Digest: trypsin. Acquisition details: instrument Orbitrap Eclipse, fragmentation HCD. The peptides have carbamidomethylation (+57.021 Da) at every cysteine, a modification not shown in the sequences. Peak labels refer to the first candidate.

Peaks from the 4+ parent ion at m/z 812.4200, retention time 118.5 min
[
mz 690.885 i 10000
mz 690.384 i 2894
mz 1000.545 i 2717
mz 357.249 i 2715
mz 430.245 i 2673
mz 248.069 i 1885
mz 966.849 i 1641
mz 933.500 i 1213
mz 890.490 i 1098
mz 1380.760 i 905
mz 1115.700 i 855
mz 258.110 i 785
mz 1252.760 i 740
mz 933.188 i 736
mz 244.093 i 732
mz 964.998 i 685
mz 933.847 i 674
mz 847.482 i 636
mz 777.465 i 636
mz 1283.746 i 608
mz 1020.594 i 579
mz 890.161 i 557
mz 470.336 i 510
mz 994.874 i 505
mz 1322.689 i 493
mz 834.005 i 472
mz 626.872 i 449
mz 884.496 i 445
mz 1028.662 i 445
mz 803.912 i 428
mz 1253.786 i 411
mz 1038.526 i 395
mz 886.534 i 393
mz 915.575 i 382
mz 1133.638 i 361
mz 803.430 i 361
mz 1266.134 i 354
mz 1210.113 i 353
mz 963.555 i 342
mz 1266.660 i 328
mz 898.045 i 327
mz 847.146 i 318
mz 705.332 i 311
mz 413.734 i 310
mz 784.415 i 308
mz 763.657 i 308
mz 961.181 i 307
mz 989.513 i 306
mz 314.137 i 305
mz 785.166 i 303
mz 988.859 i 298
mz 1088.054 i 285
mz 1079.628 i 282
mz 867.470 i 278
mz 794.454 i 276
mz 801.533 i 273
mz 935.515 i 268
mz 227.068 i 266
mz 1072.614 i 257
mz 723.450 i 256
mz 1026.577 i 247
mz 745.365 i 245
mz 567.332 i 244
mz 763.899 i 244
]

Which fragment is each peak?
357.249: y3, 470.336: y4, 801.533: y7, 915.575: y8, 1028.662: y9, 1115.700: y10, 1252.760: y11, 626.872: y11++, 777.465: y14++, 834.005: y15++, 898.045: y16++, 963.555: y17++, 847.146: y22+++, 890.161: y23+++, 933.188: y24+++, 966.849: y25+++, 1000.545: y26+++, 248.069: b2, 847.482: y22+++ isotope, 890.490: y23+++ isotope

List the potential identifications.
1. SCTTEEDQEKLMQITSLHSLNAFLLPIK [90%]

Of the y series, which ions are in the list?
y3, y4, y7, y8, y9, y10, y11, y14, y15, y16, y17, y22, y23, y24, y25 and y26.